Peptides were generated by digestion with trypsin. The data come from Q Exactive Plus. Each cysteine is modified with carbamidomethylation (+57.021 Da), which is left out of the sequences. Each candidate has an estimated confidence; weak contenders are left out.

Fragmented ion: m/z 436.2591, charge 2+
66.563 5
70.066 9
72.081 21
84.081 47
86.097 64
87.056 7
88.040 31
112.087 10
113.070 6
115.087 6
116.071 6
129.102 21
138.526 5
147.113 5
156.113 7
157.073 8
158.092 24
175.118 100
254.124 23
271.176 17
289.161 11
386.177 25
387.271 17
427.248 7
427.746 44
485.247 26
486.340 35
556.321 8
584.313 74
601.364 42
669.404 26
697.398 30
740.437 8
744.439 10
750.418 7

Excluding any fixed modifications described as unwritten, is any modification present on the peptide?
Modifications to report: none.

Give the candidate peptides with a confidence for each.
{"NRDVVLR": "very strong"}

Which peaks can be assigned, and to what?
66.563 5 ?
70.066 9 ?
72.081 21 imm(V)
84.081 47 ?
86.097 64 imm(L/I)
87.056 7 a1
88.040 31 imm(D)
112.087 10 imm(R-NH3)
113.070 6 ?
115.087 6 ?
116.071 6 ?
129.102 21 ?
138.526 5 ?
147.113 5 ?
156.113 7 ?
157.073 8 ?
158.092 24 y1-NH3
175.118 100 y1
254.124 23 b2-NH3
271.176 17 y2-NH3
289.161 11 ?
386.177 25 b3
387.271 17 y3
427.248 7 parent-H2O 2+
427.746 44 parent-NH3 2+
485.247 26 b4
486.340 35 y4
556.321 8 a5
584.313 74 b5
601.364 42 y5
669.404 26 a6
697.398 30 b6
740.437 8 y6-NH3
744.439 10 ?
750.418 7 ?

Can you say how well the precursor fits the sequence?
The error is +0.1 ppm relative to the theoretical m/z of 436.2591.

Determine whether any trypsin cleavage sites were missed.
Count: 1. Location: after R2.